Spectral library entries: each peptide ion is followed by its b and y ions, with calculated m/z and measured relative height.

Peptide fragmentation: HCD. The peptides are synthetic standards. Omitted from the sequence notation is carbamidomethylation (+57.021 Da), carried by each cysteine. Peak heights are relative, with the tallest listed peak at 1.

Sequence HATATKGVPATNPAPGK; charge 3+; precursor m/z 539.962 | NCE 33
301.187 (1.00) (y3),
852.457 (0.76) (y9),
426.732 (0.56) (y9 2+),
209.103 (0.44) (b2),
469.277 (0.30) (y5),
766.421 (0.23) (b8),
383.714 (0.20) (b8 2+),
684.367 (0.20) (y7),
575.304 (0.19) (b12 2+),
334.180 (0.16) (b7 2+),
667.352 (0.16) (b7),
755.405 (0.15) (y8),
204.134 (0.14) (y2),
482.236 (0.13) (b5),
610.331 (0.10) (b6),
147.113 (0.09) (y1),
381.188 (0.09) (b4),
310.151 (0.07) (b3),
583.320 (0.07) (y6),
623.831 (0.05) (b13 2+),
659.349 (0.05) (b14 2+),
705.391 (0.05) (y15 2+),
1008.547 (0.05) (y11),
372.224 (0.04) (y4),
467.759 (0.04) (b10 2+),
740.910 (0.04) (y16 2+),
518.283 (0.03) (b11 2+),
934.510 (0.03) (b10),
305.669 (0.02) (b6 2+),
432.240 (0.02) (b9 2+),
1149.601 (0.02) (b12),
568.825 (0.01) (y12 2+),
863.473 (0.01) (b9),
951.526 (0.01) (y10)

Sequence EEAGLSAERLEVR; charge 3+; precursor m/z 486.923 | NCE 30
480.267 (1.00) (y8 2+),
565.320 (0.89) (y10 2+),
600.838 (0.82) (y11 2+),
536.809 (0.27) (y9 2+),
274.187 (0.19) (y2),
436.751 (0.14) (y7 2+),
259.092 (0.07) (b2),
665.360 (0.07) (y12 2+),
175.119 (0.05) (y1),
336.711 (0.04) (y5 2+),
401.233 (0.03) (y6 2+),
516.314 (0.01) (y4)

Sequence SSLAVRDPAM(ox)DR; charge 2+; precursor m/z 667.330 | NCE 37
729.389 (1.00) (b7),
175.119 (0.49) (y1),
605.271 (0.29) (y5),
359.193 (0.15) (b4),
288.155 (0.12) (b3),
897.479 (0.07) (b9),
175.071 (0.06) (b2),
290.146 (0.06) (y2),
614.362 (0.06) (b6),
1159.541 (0.04) (b11),
458.261 (0.02) (b5),
720.298 (0.02) (y6),
826.442 (0.02) (b8)

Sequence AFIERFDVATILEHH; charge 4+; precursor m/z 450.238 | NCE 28
535.262 (1.00) (y4),
156.077 (0.37) (y1),
422.178 (0.35) (y3),
219.113 (0.34) (b2),
648.346 (0.34) (y5),
749.394 (0.30) (y6),
293.136 (0.23) (y2),
527.279 (0.21) (y13 3+),
268.135 (0.19) (y4 2+),
375.201 (0.15) (y6 2+),
324.677 (0.14) (y5 2+),
820.431 (0.09) (y7),
978.504 (0.09) (b8),
410.719 (0.08) (y7 2+),
576.302 (0.07) (y14 3+),
733.873 (0.07) (y12 2+),
879.436 (0.07) (b7),
489.584 (0.06) (y12 3+),
489.756 (0.06) (b8 2+),
1049.542 (0.06) (b9),
575.798 (0.04) (b10 2+),
525.274 (0.03) (b9 2+),
1150.589 (0.03) (b10),
332.197 (0.02) (b3),
460.253 (0.02) (y8 2+),
617.341 (0.02) (b5),
790.415 (0.02) (y13 2+)

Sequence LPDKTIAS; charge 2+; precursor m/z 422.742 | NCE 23
366.200 (1.00) (y7 2+),
731.393 (0.41) (y7),
634.341 (0.15) (y6),
739.435 (0.10) (b7),
106.050 (0.07) (y1),
370.221 (0.07) (b7 2+),
177.087 (0.06) (y2),
668.398 (0.05) (b6),
211.144 (0.04) (b2),
555.314 (0.04) (b5)

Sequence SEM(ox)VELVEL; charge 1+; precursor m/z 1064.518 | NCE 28
592.228 (1.00) (b5),
705.312 (1.00) (b6),
364.117 (0.74) (b3),
804.381 (0.48) (b7),
463.186 (0.46) (b4),
933.423 (0.17) (b8)

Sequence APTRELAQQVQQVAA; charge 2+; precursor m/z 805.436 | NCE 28
675.860 (1.00) (b12 2+),
725.394 (0.57) (b13 2+),
1094.595 (0.43) (b10),
611.831 (0.35) (b11 2+),
1222.654 (0.25) (b11),
867.468 (0.23) (b8),
995.527 (0.23) (b9),
498.267 (0.22) (b9 2+),
668.373 (0.20) (b6),
547.801 (0.17) (b10 2+),
739.410 (0.17) (b7),
760.913 (0.13) (b14 2+),
1350.712 (0.09) (b12),
388.219 (0.07) (y4),
516.278 (0.06) (y5),
555.289 (0.06) (b5),
260.160 (0.05) (y3),
370.208 (0.05) (b7 2+),
161.092 (0.04) (y2),
743.405 (0.04) (y7),
426.246 (0.03) (b4),
434.238 (0.02) (b8 2+),
871.463 (0.02) (y8),
1449.781 (0.01) (b13)

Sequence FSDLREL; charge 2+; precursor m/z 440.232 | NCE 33
530.330 (1.00) (y4),
732.389 (0.89) (y6),
645.357 (0.56) (y5),
417.246 (0.16) (y3),
235.108 (0.07) (b2),
132.102 (0.03) (y1),
350.135 (0.02) (b3)